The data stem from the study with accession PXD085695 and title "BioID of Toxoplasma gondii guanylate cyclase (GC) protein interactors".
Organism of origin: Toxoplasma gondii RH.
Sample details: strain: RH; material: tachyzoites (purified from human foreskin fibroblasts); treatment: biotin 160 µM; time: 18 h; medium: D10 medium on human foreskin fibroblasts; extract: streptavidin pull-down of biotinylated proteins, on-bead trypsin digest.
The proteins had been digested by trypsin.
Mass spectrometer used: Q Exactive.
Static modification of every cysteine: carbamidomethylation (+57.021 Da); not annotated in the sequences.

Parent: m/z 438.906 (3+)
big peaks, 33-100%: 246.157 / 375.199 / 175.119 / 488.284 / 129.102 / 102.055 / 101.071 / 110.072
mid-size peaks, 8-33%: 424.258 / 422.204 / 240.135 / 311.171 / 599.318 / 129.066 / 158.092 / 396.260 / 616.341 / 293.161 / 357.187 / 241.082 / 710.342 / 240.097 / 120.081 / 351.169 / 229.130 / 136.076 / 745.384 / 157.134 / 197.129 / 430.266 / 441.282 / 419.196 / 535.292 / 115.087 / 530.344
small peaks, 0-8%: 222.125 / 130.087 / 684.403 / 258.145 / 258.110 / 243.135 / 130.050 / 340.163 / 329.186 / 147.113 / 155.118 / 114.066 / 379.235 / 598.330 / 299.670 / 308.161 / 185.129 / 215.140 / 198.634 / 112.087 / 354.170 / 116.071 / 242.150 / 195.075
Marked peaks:
y(1) +R 175.119
y(2) +A 246.157
y(3) +E 375.199
y(4) +L 488.284
y(5) +Q 616.341
y(6) +E 745.384
b(2) +EK 258.145
b(3) +A 329.186
y(1)-NH3 158.092
y(2)-NH3 229.130
y(3)-H2O 357.187
y(5)-H2O 598.330
y(5)-NH3 599.318
y(5)-H2O^2 299.670
b(2)-H2O 240.135
b(3)-H2O 311.171
b(4)-H2O 424.258
a(1) 102.055
int AL-CO 157.134
int AL 185.129
int LE-CO 215.140
int QE-H2O 240.097
int LQ 242.150
int LE 243.135
int QE 258.110
int KALQ 441.282
imm. Q 101.071
imm. R-NH3 112.087
Call: EKALQEQLEAR (prob. 99%)
PTMs: none
Formula: C55H95N17O20
Calculated monoisotopic mass: 1313.6939 Da
Explained intensity: 64%
Bonds covered: 8 of 10
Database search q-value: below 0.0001
From protein: 60s ribosomal protein L19, putative (BN1205_083290, B9PTQ0)
Protein positions: 151-161
Observed mass: 1313.696 Da
Order not shown by the fragments: E1-K2, L4-Q5